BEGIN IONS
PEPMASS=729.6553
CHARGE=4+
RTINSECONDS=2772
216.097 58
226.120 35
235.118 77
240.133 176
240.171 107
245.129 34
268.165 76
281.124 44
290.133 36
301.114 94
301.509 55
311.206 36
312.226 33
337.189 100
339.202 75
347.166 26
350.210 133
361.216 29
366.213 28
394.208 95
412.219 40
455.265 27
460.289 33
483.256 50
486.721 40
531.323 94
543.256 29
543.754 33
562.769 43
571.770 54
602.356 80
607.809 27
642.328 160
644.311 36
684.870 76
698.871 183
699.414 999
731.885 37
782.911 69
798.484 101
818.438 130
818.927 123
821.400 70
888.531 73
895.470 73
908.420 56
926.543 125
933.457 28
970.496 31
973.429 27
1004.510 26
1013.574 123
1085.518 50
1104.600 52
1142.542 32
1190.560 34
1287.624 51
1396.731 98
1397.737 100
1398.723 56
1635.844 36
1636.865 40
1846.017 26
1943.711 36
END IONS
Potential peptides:
1. VVLPHDAHATQNIPAAPGISGAVPAAVVSR (strong)
Elemental formula: C129H211N39O38; Calculated mass: 2914.5777 Da; Precursor error: +4.9 ppm; Matched intensity: 68%; Precursor neutral mass: 2914.592 Da
Peak identities: y7 at 699.414; b13 2+ at 698.871; int PAA at 240.133; b12 2+ at 642.328; y7 2+ at 350.210; b16 2+ at 818.438; y10 at 926.543; y11 at 1013.574; y8 at 798.484; int PAAP at 337.189; b13 13C at 1397.737; b13 at 1396.731; int PAAPG at 394.208; y5 at 531.323; y6 at 602.356; int PH at 235.118; int PGI at 268.165; int APGI at 339.202; b18 2+ at 895.470; b15 2+ at 782.911; int SGA at 216.097; int PGISGA at 483.256; int PGISG at 412.219; b16 at 1635.844; int APG at 226.120; y2-NH3 at 245.129; y4 at 460.289; b3 at 312.226; y3 at 361.216; y10-NH3 2+ at 455.265

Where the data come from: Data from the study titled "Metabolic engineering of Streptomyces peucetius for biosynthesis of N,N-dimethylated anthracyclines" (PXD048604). The analysed material came from Streptomyces peucetius subsp. caesius. Proteolytic enzyme: trypsin. Precursors were fragmented using HCD; instrument: Q Exactive HF.